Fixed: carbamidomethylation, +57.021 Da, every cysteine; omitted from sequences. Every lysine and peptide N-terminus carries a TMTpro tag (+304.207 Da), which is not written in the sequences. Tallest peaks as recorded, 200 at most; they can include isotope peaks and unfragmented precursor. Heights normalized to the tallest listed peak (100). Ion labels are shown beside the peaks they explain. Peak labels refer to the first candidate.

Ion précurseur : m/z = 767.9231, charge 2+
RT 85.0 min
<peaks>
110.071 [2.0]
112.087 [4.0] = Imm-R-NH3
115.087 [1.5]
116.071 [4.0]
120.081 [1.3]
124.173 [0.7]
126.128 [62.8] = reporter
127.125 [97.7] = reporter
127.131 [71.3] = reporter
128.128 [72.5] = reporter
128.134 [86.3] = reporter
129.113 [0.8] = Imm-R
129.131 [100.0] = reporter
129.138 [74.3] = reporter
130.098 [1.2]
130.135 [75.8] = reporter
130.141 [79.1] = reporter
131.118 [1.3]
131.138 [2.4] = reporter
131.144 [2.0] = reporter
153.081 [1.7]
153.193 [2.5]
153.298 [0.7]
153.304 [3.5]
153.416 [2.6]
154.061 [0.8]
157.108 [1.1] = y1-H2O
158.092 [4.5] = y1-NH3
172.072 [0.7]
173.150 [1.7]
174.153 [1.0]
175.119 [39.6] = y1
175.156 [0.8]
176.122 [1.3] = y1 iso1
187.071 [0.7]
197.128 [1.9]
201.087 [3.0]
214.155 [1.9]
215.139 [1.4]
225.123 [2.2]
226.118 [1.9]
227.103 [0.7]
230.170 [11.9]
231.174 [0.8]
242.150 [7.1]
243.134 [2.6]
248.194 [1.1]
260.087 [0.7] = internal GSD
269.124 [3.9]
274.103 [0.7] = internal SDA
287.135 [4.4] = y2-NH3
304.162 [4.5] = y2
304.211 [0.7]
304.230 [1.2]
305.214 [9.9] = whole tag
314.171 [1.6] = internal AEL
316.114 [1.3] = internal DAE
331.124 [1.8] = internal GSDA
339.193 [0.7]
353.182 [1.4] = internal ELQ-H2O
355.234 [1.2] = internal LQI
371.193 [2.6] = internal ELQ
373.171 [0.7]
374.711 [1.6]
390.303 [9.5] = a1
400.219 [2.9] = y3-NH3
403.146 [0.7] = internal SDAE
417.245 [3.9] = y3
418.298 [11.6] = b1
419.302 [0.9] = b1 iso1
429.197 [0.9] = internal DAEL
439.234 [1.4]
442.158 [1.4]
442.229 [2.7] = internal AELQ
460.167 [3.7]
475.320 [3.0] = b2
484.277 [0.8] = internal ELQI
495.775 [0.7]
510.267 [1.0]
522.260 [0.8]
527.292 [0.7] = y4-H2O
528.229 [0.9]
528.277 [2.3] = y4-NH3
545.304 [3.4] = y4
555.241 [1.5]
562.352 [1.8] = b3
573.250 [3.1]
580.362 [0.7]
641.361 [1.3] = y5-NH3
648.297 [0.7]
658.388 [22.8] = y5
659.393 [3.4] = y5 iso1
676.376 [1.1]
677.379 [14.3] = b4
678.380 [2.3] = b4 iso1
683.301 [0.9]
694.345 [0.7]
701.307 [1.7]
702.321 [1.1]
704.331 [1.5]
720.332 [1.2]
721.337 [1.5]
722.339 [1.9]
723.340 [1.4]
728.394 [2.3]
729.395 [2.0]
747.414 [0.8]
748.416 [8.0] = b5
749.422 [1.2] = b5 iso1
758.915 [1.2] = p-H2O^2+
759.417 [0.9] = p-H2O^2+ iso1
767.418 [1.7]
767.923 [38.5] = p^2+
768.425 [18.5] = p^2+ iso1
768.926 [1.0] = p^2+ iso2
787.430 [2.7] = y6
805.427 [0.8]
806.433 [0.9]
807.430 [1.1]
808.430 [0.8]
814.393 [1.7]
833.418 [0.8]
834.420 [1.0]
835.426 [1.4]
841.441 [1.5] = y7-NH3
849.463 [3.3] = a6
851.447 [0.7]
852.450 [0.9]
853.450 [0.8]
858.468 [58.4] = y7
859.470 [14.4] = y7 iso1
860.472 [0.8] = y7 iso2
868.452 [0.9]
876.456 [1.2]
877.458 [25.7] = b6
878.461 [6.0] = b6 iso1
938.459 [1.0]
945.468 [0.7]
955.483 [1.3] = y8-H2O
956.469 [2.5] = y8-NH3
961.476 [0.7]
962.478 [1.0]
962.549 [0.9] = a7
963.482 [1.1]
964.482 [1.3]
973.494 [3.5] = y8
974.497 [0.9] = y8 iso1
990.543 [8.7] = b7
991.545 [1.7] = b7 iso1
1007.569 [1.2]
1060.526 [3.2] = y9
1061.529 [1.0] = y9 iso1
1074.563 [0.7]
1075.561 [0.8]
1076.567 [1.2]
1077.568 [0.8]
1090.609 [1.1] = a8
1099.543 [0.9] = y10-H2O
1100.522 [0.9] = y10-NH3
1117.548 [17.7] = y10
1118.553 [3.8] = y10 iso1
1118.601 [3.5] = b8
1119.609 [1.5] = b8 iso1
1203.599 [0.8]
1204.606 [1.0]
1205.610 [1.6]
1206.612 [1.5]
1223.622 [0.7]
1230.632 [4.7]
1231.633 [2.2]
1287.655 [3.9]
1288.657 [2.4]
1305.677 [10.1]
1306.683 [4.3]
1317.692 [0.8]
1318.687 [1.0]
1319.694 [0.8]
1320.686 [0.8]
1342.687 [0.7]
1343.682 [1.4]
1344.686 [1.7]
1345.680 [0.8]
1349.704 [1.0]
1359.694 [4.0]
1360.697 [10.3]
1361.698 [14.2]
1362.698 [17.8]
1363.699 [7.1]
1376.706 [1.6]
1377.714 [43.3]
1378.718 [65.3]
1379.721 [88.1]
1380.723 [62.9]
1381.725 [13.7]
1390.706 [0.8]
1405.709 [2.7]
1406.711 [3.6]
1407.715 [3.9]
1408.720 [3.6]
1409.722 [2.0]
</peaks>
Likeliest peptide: LGSDAELQIER
P(correct): 99%
Mods: only the fixed ones; Molecular formula: C59[13C]7H112N16[15N]2O23; Monoisotopic mass: 1533.8323 Da; Precursor mass error: -0.4 ppm; Explained intensity: 68%; Backbone bonds with an ion: 10 of 10; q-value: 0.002; Source protein: Peptidyl-prolyl cis-trans isomerase FKBP9 (FKBP9, O95302); Residues: 30-40; Precursor neutral mass: 1533.832 Da

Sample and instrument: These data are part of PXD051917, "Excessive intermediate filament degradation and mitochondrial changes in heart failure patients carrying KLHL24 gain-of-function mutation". Organism: Homo sapiens. The proteins underwent trypsin digestion. Spectra from Orbitrap Exploris 480, fragmentation method HCD.